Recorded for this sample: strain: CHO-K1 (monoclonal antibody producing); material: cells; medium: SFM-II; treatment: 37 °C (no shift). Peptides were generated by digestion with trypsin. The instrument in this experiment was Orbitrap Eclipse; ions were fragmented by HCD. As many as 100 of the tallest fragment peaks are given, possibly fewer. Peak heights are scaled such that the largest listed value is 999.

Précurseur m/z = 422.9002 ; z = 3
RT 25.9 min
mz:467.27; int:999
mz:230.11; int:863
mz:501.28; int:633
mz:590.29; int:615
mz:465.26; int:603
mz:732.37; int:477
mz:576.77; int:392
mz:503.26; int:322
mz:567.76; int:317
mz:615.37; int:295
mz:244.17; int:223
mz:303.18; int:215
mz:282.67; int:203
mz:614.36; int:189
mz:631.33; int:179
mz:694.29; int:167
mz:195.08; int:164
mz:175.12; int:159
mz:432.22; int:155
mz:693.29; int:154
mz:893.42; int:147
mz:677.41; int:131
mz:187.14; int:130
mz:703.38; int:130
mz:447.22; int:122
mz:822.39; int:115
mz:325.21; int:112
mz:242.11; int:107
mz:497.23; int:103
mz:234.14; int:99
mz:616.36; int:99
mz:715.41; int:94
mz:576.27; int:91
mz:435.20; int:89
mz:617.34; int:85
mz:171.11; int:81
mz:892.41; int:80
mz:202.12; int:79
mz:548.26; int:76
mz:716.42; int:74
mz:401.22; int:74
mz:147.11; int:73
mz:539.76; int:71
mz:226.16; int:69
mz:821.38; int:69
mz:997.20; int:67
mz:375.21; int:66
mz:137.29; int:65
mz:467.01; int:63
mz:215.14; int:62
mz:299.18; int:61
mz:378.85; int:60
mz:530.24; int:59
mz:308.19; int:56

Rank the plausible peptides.
AARPAPLSAEQR
P(correct): 99%

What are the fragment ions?
| m/z | ion |
|---|---|
| 175.12 | y1+ |
| 303.18 | y2+ |
| 432.22 | y3+ |
| 503.26 | y4+ |
| 590.29 | y5+ |
| 703.38 | y6+ |
| 299.18 | b3+ |
| 467.27 | b5+ |
| 234.14 | b5++ |
| 282.67 | b6++ |
| 677.41 | b7+ |